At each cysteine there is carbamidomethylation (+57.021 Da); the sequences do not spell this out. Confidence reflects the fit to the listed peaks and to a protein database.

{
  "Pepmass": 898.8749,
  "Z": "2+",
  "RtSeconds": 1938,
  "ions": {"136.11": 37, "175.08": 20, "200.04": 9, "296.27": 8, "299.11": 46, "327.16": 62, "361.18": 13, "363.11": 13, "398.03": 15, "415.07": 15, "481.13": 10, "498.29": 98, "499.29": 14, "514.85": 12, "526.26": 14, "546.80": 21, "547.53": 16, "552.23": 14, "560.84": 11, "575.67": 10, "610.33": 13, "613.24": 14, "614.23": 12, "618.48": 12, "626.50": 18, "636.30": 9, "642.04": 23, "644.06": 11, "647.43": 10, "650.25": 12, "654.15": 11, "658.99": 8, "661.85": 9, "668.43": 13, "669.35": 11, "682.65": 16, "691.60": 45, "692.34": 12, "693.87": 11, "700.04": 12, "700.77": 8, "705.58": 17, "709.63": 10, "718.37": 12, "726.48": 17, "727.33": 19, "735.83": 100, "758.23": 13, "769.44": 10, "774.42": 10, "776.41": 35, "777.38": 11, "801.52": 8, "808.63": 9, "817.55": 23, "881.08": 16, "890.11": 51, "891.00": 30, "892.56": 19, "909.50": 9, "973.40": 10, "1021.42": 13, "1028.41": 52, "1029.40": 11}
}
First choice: YYAQQDHDYN(deam)HWR [98%]
Theoretical neutral mass: 1795.7339 Da
Intensity explained: 51%
Matched peaks:
y1	175.08
y2	361.18
y3	498.29
y4	613.24
y5	776.41
y7	1028.41
y7^2+	514.85
y11^2+	735.83
y12^2+	817.55
b2	327.16
b3	398.03
b4	526.26
b5	654.15
b6	769.44
b8	1021.42
y5-H2O	758.23
a2	299.11
b5-H2O or y9^2+	636.30
precursor-H2O^2+	890.11
y3 M+1	499.29
y5 M+1	777.38
y7 M+1	1029.40

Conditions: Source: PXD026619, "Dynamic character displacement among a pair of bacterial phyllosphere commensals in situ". Species listed for the study: Rhizobium sp. Leaf68 and Sphingomonas sp. Leaf257. The peptides come from proteins digested with trypsin. Instrument: Orbitrap Fusion; fragmentation: HCD. The fragment scans are low resolution (about ±0.5 m/z).